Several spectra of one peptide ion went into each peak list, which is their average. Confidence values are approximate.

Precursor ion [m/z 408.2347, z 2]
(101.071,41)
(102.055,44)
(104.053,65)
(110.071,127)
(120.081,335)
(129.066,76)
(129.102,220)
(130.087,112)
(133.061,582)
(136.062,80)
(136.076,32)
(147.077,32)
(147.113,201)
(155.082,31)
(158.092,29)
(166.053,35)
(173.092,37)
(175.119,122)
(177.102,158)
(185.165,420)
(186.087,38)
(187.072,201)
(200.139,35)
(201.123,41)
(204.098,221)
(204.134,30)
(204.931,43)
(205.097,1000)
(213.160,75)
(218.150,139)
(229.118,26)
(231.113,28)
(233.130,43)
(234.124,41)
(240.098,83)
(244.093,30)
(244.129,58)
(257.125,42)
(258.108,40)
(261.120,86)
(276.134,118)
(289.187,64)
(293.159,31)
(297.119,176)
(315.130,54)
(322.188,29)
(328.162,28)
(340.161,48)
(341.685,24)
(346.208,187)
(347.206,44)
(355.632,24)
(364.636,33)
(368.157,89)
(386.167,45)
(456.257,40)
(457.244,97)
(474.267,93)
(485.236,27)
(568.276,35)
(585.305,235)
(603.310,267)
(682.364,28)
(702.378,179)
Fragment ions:
101.07 → immonium Q
102.06 → immonium E
129.10 → y1-H2O
130.09 → y1-NH3
147.11 → y1
185.17 → a2
200.14 → y2-H2O
201.12 → y2-NH3
213.16 → b2
218.15 → y2
257.13 → QGA internal
289.19 → y3
297.12 → EQG-H2O internal
315.13 → EQG internal
328.16 → QGAA internal
346.21 → y4
347.21 → y4 13C
386.17 → EQGA internal
457.24 → y5-NH3
474.27 → y5
585.31 → y6-H2O
603.31 → y6
702.38 → y7
Likeliest peptide: IVEQGAAK 0.99
Elemental formula: C35H62N10O12; Theoretical neutral mass: 814.4549 Da; Explained intensity: 40%

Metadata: The sample is from Escherichia coli. Tandem mass spectra were obtained by HCD.